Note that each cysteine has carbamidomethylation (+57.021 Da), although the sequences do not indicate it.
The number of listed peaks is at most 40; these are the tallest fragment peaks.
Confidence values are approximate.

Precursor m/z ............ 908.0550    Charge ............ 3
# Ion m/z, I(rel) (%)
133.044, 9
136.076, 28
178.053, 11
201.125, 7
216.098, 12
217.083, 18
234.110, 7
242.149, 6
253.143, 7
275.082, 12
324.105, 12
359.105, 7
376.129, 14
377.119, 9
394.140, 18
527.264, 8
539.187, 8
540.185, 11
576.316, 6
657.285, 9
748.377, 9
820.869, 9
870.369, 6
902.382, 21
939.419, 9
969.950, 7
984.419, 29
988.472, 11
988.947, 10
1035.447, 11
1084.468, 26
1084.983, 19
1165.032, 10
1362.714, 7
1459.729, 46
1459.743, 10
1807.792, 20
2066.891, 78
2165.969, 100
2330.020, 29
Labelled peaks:
234.110	y2 +NT
394.140	y3 +C
576.316	b5
1807.792	b16
984.419	b17^2 +C
2066.891	b18 +V
2165.969	b19 +V
216.098	y2-H2O
217.083	y2-NH3
376.129	y3-H2O
377.119	y3-NH3
201.125	a2
902.382	precursor-NH3^3
275.082	int. CN
324.105	int. YC
527.264	int. PACVV
133.044	imm C(cam)
136.076	imm Y
Call: DLPIHACSYCGIHDPACVVYCNT
ID confidence: 0.90
PTMs: only the fixed ones | Molecular formula: C115H172N32O37S4 | Matched intensity: 60% | Cleavages seen: 7 of 22 | Protein: Regulator of nonsense transcripts 1 (UPF1, Q92900) | Position in protein: 117-139 | Precursor neutral mass: 2721.143 Da

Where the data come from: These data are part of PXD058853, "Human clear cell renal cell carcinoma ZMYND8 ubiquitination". Organism: Homo sapiens. Sample details: strain: HEK293T; material: cell lysate immunoprecipitate; genotype: overexpression of tagged ZMYND8, ubiquitin and SPOP. The proteins had been digested by trypsin. Measured on LTQ Orbitrap Elite. Fragments with a clear isotope pattern were recalculated as singly charged ions.